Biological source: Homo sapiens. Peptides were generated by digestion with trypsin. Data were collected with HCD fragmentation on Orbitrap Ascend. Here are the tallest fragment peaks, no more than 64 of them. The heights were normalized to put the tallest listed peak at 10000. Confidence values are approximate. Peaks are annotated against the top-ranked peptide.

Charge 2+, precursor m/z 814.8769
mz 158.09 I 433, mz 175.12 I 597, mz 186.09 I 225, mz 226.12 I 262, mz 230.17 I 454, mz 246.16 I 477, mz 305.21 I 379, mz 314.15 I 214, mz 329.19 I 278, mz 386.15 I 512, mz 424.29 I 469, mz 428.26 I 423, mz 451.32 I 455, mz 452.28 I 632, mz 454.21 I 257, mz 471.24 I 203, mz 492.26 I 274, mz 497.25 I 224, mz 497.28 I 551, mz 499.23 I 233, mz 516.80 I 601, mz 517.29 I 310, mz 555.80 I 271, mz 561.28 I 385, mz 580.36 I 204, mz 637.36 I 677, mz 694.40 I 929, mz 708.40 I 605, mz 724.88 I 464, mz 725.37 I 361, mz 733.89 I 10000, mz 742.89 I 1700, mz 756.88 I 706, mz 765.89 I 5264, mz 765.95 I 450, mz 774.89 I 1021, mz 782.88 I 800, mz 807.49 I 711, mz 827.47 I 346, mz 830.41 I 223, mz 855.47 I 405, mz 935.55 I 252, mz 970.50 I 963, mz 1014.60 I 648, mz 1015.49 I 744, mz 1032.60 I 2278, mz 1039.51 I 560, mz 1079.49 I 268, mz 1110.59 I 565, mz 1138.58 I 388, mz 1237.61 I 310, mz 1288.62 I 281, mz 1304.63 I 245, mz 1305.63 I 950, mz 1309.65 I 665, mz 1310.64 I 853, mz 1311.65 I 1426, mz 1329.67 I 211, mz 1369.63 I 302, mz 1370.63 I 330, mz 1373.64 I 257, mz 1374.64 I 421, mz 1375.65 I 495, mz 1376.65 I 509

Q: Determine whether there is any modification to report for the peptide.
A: Yes, namely a TMTpro tag on the N-terminus, phosphorylation on S7 and oxidation on M9.

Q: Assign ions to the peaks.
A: [(158.09, "y_1-NH3"), (175.12, "y_1"), (246.16, "y_2"), (305.21, "tag ion"), (329.19, "y_3-CH4SO"), (424.29, "a_1"), (428.26, "y_4-CH4SO"), (452.28, "b_1"), (492.26, "y_4"), (561.28, "y_5-H3PO4"), (637.36, "b_3"), (708.40, "b_4"), (765.89, "prec-H3PO4(2+)"), (782.88, "prec-CH4SO(2+)"), (827.47, "a_5"), (855.47, "b_5"), (970.50, "b_6"), (1039.51, "b_7-H3PO4"), (1079.49, "y_10-H3PO4"), (1138.58, "b_8-H3PO4")]

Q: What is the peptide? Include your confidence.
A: [+304.2071]-FGQAFDS[+79.9663]VM[+15.9949]AR
Confidence in the match: 0.99

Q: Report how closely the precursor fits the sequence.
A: Calculation gives m/z 814.8768, hence an error of +0.1 ppm.

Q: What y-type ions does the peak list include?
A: y1, y2 and y4.